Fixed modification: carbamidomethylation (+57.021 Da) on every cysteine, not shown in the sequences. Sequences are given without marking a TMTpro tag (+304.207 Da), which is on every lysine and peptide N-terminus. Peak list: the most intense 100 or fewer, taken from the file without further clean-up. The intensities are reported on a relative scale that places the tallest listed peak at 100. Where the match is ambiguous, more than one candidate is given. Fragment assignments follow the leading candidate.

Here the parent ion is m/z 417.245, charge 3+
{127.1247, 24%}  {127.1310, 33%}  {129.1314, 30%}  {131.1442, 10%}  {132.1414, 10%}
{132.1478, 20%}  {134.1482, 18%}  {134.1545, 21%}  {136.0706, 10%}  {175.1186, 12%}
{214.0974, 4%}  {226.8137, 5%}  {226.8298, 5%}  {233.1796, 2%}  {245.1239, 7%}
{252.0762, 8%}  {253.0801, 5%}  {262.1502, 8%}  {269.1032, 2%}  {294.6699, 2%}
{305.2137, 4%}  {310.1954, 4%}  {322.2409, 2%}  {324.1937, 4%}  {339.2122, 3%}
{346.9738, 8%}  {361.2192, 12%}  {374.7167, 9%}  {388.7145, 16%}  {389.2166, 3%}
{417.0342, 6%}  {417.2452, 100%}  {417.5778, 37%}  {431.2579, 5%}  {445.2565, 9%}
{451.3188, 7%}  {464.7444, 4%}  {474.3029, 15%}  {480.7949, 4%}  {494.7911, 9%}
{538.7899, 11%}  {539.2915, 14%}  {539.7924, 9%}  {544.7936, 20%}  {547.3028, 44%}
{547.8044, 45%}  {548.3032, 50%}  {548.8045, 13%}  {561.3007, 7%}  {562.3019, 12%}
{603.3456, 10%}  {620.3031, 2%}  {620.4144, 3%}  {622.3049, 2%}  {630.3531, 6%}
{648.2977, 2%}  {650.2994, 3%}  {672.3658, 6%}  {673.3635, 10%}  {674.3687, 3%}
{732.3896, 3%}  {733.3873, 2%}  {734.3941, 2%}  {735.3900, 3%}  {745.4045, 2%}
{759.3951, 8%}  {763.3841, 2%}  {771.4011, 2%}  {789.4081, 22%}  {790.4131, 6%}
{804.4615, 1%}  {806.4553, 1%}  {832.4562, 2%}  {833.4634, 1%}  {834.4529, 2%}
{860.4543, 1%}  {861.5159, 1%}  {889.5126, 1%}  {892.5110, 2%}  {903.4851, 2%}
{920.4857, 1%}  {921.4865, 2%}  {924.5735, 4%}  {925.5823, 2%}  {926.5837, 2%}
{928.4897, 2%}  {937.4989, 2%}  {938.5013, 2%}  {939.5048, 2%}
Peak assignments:
* 417.2452 = precursor 3+
* 417.5778 = precursor 3+ M+1
* 127.1310 = tag reporter
* 129.1314 = tag reporter
* 127.1247 = tag reporter
* 789.4081 = y7
* 134.1545 = tag reporter
* 132.1478 = tag reporter
* 134.1482 = tag reporter
* 388.7145 = b4 2+
* 474.3029 = y4
* 175.1186 = y1
* 361.2192 = y3
* 131.1442 = tag reporter
* 132.1414 = tag reporter
* 603.3456 = y5
* 445.2565 = b5 2+
* 494.7911 = b6 2+
* 262.1502 = y2
* 759.3951 = b4-NH3
* 245.1239 = y2-NH3
* 630.3531 = b3-NH3
* 790.4131 = y7 M+1
* 324.1937 = b3 2+
* 305.2137 = tag ion
* 389.2166 = b4 2+ M+1
* 732.3896 = y6
* 771.4011 = y7-H2O
* 733.3873 = y6 M+1
* 889.5126 = b5
* 861.5159 = a5
Ranked matches:
#1 RGEEIVSR (99%)
Mods: only the fixed ones
Intensity explained: 54%
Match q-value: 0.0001
Protein match: Probable outer membrane protein (ompA, Q6MK00)
Location: 160-167
Observed mass: 1248.713 Da

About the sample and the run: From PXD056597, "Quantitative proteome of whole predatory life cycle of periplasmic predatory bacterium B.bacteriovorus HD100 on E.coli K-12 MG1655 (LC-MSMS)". Sample source (organism): Bdellovibrio bacteriovorus HD100. The digesting enzyme was trypsin. The mass spectrometer used for acquisition was Orbitrap Fusion Lumos.